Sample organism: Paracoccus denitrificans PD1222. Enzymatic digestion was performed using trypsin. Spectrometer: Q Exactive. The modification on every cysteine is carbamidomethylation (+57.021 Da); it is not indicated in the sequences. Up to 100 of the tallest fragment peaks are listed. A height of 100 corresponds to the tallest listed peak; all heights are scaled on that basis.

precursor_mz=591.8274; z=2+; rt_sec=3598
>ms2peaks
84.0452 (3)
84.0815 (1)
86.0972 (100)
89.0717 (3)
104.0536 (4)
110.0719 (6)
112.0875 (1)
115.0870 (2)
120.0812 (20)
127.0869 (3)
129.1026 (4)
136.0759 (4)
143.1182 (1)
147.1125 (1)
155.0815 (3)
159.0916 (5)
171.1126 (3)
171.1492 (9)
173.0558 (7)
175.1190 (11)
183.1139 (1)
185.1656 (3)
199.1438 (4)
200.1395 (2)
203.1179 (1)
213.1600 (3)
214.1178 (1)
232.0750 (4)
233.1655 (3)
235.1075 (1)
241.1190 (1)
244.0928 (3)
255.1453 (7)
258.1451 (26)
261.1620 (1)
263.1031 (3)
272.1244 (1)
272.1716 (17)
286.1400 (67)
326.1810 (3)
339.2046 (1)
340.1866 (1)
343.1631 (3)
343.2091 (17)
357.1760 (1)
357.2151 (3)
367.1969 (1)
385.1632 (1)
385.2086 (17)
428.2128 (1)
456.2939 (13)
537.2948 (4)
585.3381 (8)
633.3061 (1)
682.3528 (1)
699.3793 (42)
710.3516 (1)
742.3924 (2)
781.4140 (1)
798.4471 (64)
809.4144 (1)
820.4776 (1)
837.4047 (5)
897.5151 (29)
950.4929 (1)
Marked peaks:
- 175.1190: y1 +R
- 272.1716: y2 +P
- 343.2091: y3 +A
- 456.2939: y4 +I
- 585.3381: y5 +E
- 699.3793: y6 +N
- 798.4471: y7 +V
- 897.5151: y8 +V
- 173.0558: b2 +DG
- 286.1400: b3 +L
- 385.2086: b4 +V
- 255.1453: y2-NH3
- 326.1810: y3-NH3
- 682.3528: y6-NH3
- 781.4140: y7-NH3
- 367.1969: b4-H2O
- 258.1451: a3
- 357.2151: a4
- 143.1182: int GL-CO
- 171.1126: int GL
- 171.1492: int VV-CO
- 185.1656: int LV-CO
- 199.1438: int VV
- 213.1600: int LV
- 214.1178: int VN
- 244.0928: int NE
- 343.1631: int VNE
- 357.1760: int NEI
- 428.2128: int NEIA
- 84.0452: E-H2O immonium
- 86.0972: L/I immonium
- 112.0875: R-NH3 immonium
ID: DGLVVNEIAPR
Confidence: 0.99
Modified residues: none
Calculated monoisotopic mass: 1181.6404 Da
Intensity explained: 84%
Bonds covered: 9 of 10
Species: Paracoccus denitrificans
Measured neutral mass: 1181.640 Da